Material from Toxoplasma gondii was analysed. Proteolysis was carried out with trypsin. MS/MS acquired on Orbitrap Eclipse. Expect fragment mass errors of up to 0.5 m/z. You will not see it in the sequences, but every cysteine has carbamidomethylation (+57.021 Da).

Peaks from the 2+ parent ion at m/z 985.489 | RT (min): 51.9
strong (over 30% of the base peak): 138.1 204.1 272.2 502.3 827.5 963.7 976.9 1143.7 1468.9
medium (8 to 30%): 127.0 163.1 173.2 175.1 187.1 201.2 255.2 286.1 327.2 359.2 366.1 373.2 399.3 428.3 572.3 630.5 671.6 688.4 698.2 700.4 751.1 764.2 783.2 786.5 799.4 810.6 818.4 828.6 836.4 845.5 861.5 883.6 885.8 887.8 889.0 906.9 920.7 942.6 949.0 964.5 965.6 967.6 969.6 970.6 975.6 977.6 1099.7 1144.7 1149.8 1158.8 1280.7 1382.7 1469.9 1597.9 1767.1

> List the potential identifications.
SINENLRPPANFDETPR (0.99)

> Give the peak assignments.
  175.1 y1
  272.2 y2
  373.2 y3
  502.3 y4
  1143.7 y10
  572.3 y10^2
  201.2 b2
  827.5 b7
  1468.9 b13
  1597.9 b14
  255.2 y2-NH3
  861.5 y7-NH3
  173.2 a2
  764.2 y13^2 or y6
  799.4 a7 or b14^2
  976.9 parent-H2O^2
  1144.7 y10 M+1
  1469.9 b13 M+1

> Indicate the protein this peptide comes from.
Glideosome-associated protein with multiple-membrane spans GAPM2B (GAPM2B, S8F2F5), residues 58 to 74.

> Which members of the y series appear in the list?
y1, y2, y3, y4 and y10.

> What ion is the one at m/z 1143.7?
That's y10 at m/z 1143.7, in other words the last 10 residues (PPANFDETPR), charge 1+.

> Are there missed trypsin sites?
No, none.